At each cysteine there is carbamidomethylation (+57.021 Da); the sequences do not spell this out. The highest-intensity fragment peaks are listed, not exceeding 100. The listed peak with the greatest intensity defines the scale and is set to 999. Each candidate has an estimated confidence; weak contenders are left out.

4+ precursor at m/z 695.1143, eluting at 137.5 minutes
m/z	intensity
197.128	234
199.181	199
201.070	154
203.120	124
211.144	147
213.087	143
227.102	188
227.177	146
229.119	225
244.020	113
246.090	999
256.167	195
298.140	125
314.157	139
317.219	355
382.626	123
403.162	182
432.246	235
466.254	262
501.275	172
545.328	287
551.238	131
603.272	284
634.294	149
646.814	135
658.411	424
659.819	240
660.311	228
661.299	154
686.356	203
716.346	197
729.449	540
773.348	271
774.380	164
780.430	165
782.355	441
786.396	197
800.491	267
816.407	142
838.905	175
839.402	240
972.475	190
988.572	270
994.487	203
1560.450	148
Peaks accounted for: 317.219 is y3; 432.246 is y4; 545.328 is y5; 658.411 is y6; 729.449 is y7; 800.491 is y8; 988.572 is y10; 246.090 is b2; 782.355 is b14^2+; 838.905 is b15^2+; 773.348 is b14-18^2+; 197.128 is internal PV; 199.181 is internal II-28; 211.144 is internal IP; 227.177 is internal II; 229.119 is internal LN[Deamidated]; 256.167 is internal AAL; 839.402 is b15^2+ M+1
Hits: {"MNIPVFHDDQHGTAIISTAALLN[Deamidated]GLK": "90%"}
Chemical formula: C123H197N33O38S; Precursor mass error: +2.3 ppm; Explained intensity: 55%; Bond coverage: 10 of 25; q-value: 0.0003; Source protein: NADP-dependent fused malic enzyme oxidoreductase phosphotransacetylase (maeB, Q1LQ12); Protein positions: 170-195; Taxon: Cupriavidus metallidurans; Neutral mass: 2776.428 Da

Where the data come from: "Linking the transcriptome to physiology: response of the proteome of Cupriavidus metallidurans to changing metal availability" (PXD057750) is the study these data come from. The specimen is from Cupriavidus metallidurans CH34. Recorded for this sample: medium: Tris-buffered mineral salt medium with sodium gluconate. The sample was digested using trypsin. Which instrument and fragmentation? Orbitrap Exploris 480 and HCD.